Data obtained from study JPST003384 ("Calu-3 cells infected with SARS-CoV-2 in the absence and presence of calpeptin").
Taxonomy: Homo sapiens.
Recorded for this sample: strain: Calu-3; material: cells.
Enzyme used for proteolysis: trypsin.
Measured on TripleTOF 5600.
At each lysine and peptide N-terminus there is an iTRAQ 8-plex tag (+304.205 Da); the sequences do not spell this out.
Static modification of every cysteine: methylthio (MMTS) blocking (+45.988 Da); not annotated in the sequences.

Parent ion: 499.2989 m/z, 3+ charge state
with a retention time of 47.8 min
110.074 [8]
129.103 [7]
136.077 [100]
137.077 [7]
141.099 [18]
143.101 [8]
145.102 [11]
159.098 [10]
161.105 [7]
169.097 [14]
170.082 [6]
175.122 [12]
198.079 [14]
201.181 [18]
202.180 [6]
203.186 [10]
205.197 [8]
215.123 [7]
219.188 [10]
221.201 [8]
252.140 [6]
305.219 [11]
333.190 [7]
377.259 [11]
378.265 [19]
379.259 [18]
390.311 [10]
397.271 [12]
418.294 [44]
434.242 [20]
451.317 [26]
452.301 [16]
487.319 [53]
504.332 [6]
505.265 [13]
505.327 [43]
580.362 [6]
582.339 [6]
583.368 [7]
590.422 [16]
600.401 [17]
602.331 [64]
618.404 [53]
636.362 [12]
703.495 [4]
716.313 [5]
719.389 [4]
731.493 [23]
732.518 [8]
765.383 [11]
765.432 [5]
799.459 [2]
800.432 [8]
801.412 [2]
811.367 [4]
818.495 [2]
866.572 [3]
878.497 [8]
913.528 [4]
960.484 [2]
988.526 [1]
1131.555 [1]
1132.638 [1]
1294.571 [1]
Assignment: LSILYPATTGR (0.99)
Modified residues: only the fixed ones
Molecular formula: C61[13C]7H114N17[15N]O19
Precursor mass error: +2.4 ppm
Intensity explained: 56%
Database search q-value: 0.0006
Source protein: Peroxiredoxin-6 (PRDX6, P30041)
Protein positions: 145-155
Organism: Homo sapiens
Order not shown by the fragments: T9-G10
Assigned peaks: 136.077 immonium Y | 169.097 internal-PA | 175.122 y1 | 333.190 y3 | 418.294 b1 | 434.242 y4 | 487.319 b2-H2O | 505.265 y5 | 505.327 b2 | 590.422 a3 | 600.401 b3-H2O | 602.331 y6 | 618.404 b3 | 703.495 a4 | 731.493 b4 | 765.383 y7